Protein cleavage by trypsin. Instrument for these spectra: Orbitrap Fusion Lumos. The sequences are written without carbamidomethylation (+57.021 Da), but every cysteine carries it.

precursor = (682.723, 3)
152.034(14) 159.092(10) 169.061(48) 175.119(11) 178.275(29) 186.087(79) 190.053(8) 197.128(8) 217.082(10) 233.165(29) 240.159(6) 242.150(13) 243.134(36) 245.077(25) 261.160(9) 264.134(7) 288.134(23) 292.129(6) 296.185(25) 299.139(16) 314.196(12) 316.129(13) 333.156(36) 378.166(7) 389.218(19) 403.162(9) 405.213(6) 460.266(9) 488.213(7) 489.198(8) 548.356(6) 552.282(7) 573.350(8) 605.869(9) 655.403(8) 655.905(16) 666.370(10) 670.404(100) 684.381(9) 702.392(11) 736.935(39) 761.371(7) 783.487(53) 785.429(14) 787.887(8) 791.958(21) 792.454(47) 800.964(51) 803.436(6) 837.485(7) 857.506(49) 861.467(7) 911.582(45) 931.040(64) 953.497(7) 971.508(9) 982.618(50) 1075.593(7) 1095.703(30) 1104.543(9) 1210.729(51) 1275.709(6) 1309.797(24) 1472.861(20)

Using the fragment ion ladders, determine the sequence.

Precursor neutral mass is 2045.147 Da (m/z 682.723, charge state 3+).

Reading the y ions from the C-terminus, with water plus a proton (19.018) as the start:
y1 175.119: +156.101 = R
y3 460.266: +285.147 = a gap, perhaps E + R, or V + W
y4 573.350: +113.084 = L/I
y5 670.404: +97.054 = P
y6 783.487: +113.083 = L/I
y7 911.582: +128.095 = K
y8 982.618: +71.036 = A
y9 1095.703: +113.085 = L/I
y10 1210.729: +115.026 = D
y11 1309.797: +99.068 = V
y12 1472.861: +163.064 = Y
From the end of the y ladder to the whole peptide (MH+): 573.29 = an unresolved gap

The b ions, taken from the N-terminus, build up from a proton (1.007):
b2 186.087: +185.080 = a gap, perhaps A + N, or G + Q
b3 333.156: +147.069 = F

The complement of y 1472.861 lies 241.14 from b 333.156: a gap, perhaps L/I + Q

These singly charged ions give only part of the sequence: [185.080 Da]F[241.14 Da]YVDLAKLPL[285.147 Da]R. Mass does not tell L from I, so L stands for either.

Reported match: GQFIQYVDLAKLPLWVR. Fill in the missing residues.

- GQ: calculated 185.080, observed 185.080
- IQ: calculated 241.143, observed 241.14
- WV: calculated 285.148, observed 285.147
The peptide's calculated mass is 2045.146 Da.

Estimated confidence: 0.99
Ion assignments:
- y5, 670.404
- b2, 186.087
- y15 2+, 931.040
- y6, 783.487
- y13 2+, 800.964
- y10, 1210.729
- y8, 982.618
- y14 2+, 857.506
- b2-NH3, 169.061
- y13-NH3 2+, 792.454
- y7, 911.582
- y12 2+, 736.935
- b3, 333.156
- y9, 1095.703
- int. FI-CO, 233.165
- y11, 1309.797
- y13-H2O 2+, 791.958
- y12, 1472.861
- int. QFI, 389.218
- b3-NH3, 316.129
- int. IQ, 242.150
- y1, 175.119
- W immonium, 159.092
- y3, 460.266
- y10 2+, 605.869
- int. FI, 261.160
- y11 2+, 655.403
- y4, 573.350
- int. QY-CO, 264.134
- int. FIQY, 552.282
- int. YVD, 378.166
- y9 2+, 548.356
- int. IQY, 405.213
- int. QY, 292.129